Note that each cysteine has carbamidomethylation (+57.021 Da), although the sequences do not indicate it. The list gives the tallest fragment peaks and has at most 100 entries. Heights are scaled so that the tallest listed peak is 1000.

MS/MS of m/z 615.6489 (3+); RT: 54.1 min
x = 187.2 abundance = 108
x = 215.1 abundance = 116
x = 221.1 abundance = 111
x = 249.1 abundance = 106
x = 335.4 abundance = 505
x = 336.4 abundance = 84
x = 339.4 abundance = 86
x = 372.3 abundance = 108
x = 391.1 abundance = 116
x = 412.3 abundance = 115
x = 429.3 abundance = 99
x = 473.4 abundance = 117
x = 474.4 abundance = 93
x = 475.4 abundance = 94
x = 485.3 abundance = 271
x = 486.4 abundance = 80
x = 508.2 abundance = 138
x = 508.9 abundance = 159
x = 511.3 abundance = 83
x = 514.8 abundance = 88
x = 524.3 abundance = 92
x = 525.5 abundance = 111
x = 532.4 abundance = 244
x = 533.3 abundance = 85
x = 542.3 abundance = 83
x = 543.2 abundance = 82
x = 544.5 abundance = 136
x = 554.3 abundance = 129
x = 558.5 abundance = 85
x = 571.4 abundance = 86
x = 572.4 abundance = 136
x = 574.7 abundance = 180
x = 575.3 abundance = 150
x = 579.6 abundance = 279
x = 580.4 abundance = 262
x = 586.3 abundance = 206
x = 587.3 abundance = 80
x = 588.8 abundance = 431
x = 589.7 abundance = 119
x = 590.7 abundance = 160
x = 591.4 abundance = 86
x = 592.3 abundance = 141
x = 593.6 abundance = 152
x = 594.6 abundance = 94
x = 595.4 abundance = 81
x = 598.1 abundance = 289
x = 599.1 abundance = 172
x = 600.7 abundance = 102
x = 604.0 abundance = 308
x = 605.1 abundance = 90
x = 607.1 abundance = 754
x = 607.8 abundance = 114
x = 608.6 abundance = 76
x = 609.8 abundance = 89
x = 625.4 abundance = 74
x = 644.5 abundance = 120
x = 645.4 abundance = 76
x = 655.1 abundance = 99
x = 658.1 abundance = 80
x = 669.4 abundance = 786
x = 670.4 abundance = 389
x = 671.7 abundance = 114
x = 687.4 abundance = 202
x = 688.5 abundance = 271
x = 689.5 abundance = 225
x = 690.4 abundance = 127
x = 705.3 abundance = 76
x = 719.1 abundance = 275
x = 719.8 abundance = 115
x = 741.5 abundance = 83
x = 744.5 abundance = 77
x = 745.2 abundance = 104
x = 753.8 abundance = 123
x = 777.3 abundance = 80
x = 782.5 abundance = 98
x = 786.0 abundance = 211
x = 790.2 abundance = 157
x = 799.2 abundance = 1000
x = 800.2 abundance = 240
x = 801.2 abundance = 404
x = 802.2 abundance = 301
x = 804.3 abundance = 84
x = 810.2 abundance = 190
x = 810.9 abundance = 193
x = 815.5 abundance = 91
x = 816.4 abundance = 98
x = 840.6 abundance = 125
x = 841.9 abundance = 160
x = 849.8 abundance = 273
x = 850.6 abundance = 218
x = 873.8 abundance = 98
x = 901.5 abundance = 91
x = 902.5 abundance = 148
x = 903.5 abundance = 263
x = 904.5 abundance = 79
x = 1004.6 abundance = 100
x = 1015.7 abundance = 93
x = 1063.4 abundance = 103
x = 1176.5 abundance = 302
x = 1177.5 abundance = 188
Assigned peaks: 485.3 (y4); 572.4 (y5 +S); 669.4 (y6 +P); 335.4 (y6^2); 782.5 (y7 +L); 719.1 (y13^2); 799.2 (y14^2 +C); 249.1 (b2 +FT); 1063.4 (b9); 532.4 (b9^2); 1176.5 (b10 +L); 588.8 (b10^2); 786.0 (b14^2); 554.3 (y5-H2O); 391.1 (b3-H2O); 221.1 (a2); 849.8 (y15^2 or b15^2); 486.4 (y4 iso1); 670.4 (y6 iso1); 1177.5 (b10 iso1)
Candidate peptides:
1. FTCTVTHTDLPSPLKQ: secure
PTMs: only the fixed ones | Calculated mass: 1843.9138 Da | Explained intensity: 34% | Bonds covered: 7 of 15 | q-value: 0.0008 | Neutral mass: 1843.925 Da | Stretches of unproven order: F1-T2, T4-D9, P13-L14, K15-Q16

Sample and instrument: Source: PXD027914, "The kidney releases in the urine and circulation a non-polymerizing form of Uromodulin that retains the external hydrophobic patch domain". The sample under study is from Homo sapiens. Recorded for this sample: method: Orbitrap Fusion Lumos, trypsin digest, CID. Proteins were proteolysed with trypsin. Spectra were acquired by CID fragmentation. Fragments were measured at unit resolution, so match them within 0.5 m/z.